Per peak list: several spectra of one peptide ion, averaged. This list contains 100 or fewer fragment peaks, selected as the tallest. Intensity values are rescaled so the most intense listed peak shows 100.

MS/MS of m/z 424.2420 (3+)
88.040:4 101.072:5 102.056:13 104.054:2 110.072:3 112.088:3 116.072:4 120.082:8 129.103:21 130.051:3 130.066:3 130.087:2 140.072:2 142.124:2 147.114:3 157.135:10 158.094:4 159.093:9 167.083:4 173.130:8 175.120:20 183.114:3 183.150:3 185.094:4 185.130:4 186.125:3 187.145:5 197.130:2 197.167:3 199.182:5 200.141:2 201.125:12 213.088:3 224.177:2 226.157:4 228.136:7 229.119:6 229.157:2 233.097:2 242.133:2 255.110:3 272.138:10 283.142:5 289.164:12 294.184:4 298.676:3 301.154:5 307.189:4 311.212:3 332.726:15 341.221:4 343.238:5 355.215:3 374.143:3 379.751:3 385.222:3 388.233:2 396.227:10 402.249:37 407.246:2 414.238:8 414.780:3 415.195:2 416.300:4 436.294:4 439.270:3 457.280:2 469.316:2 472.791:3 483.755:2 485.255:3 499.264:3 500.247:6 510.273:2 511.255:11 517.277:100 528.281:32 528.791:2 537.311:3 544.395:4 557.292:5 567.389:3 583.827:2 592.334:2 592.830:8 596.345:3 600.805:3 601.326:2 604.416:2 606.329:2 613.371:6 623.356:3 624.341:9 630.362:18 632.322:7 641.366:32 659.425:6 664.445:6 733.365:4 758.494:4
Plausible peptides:
* DGKINLLDLNR [0.90]
Calculated monoisotopic mass: 1269.7041 Da
Matched intensity: 56%
Cleavages seen: 8 of 10
Labelled peaks:
y1: 175.120
y2: 289.164
y3: 402.249
y4: 517.277
y5: 630.362
b3: 301.154
b4: 414.238
b5: 528.281
b6: 641.366
y1-NH3: 158.094
y2-NH3: 272.138
y3-NH3: 385.222
y4-H2O: 499.264
y4-NH3: 500.247
b3-H2O: 283.142
b4-H2O: 396.227
b5-H2O: 510.273
b5-NH3: 511.255
b6-H2O: 623.356
b6-NH3: 624.341
a1: 88.040
a6: 613.371
int. GK: 186.125
int. IN-CO: 200.141
int. LD-CO: 201.125
int. IN: 228.136
int. LD: 229.119
int. INL: 341.221
int. KINL: 469.316
imm. R-NH3: 112.088

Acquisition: Organism: Escherichia coli. Fragmentation: HCD.